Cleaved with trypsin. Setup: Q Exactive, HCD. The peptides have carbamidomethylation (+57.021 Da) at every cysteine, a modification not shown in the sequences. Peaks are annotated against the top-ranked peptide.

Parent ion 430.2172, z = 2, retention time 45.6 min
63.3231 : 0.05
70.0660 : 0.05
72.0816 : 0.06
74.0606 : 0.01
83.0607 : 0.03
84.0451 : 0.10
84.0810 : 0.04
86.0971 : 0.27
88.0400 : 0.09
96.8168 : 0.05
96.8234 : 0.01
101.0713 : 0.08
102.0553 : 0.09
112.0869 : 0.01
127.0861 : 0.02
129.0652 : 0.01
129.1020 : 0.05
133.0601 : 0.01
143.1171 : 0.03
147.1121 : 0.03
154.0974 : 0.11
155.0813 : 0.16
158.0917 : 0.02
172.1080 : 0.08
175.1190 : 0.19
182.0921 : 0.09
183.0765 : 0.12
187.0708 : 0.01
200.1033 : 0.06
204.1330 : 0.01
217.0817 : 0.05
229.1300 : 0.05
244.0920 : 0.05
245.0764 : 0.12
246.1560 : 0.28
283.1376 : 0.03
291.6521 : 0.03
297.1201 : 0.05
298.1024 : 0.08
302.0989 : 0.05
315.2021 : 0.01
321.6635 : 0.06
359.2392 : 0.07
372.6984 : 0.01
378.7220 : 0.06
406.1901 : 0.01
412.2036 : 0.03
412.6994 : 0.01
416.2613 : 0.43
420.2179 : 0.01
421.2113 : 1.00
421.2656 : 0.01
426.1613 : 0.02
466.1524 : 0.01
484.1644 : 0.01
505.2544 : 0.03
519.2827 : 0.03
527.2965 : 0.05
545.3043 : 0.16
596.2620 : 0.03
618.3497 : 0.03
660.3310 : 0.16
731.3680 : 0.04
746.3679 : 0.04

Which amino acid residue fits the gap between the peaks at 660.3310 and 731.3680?
The distance between the peaks is 71.0370, which fits the residue mass of alanine (A), 71.0371.

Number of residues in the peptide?
It contains 8 residues.

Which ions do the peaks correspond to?
175.1190 y1 +R; 246.1560 y2 +A; 359.2392 y3 +I; 416.2613 y4 +G; 545.3043 y5 +E; 660.3310 y6 +D; 731.3680 y7 +A; 200.1033 b2 +QA; 158.0917 y1-NH3; 229.1300 y2-NH3; 527.2965 y5-H2O; 321.6635 y6-H2O²⁺; 182.0921 b2-H2O; 183.0765 b2-NH3; 297.1201 b3-H2O; 298.1024 b3-NH3; 426.1613 b4-H2O; 484.1644 b5-NH3; 596.2620 b6-H2O; 101.0713 a1; 172.1080 a2; 421.2113 prec-H2O²⁺; 187.0708 AD internal; 217.0817 DE-CO internal; 245.0764 DE internal; 302.0989 DEG internal; 84.0451 Imm-E-H2O; 86.0971 Imm-L/I; 88.0400 Imm-D; 102.0553 Imm-E; 112.0869 Imm-R-NH3

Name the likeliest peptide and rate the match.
{"QADEGIAR": "high"}